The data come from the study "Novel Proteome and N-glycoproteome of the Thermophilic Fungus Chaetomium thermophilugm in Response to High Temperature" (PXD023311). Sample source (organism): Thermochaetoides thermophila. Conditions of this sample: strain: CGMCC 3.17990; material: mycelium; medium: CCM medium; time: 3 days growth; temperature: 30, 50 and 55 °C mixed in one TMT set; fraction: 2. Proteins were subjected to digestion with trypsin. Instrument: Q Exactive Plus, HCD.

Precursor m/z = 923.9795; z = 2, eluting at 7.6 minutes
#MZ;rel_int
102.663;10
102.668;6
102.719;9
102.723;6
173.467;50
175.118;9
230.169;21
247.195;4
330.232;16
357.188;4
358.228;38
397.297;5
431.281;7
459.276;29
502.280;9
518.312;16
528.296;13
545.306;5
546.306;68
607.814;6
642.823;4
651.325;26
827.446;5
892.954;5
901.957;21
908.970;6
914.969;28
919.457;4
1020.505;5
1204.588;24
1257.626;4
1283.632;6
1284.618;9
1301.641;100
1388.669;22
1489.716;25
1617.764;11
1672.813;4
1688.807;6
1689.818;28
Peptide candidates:
- [TMT6plex]-QTSPPSTANTSTAAQR (0.90)
Mods: a TMT 6/10/11-plex tag on the N-terminus; Elemental formula: C72[13C]4H128N23[15N]O29; Error: +3.3 ppm; Share of listed intensity explained: 71%; Cleavages seen: 8 of 15; Protein's organism: Chaetomium thermophilum; Neutral mass: 1845.944 Da; Residues the ladder does not order: P5-S6, A8-S11, T12-Q15
Assigned peaks: 175.12 -> y1; 230.17 -> cleaved tag; 330.23 -> a1; 357.19 -> y3-NH3; 358.23 -> b1; 431.28 -> a2; 459.28 -> b2; 518.31 -> a3; 528.30 -> b3-H2O; 546.31 -> b3; 651.33 -> y13(2+); 827.45 -> b6; 914.97 -> precursor-H2O(2+); 919.46 -> y9; 1020.51 -> y10; 1204.59 -> y12; 1283.63 -> b11-H2O; 1284.62 -> b11-NH3; 1301.64 -> b11; 1388.67 -> y14; 1489.72 -> y15; 1672.81 -> b15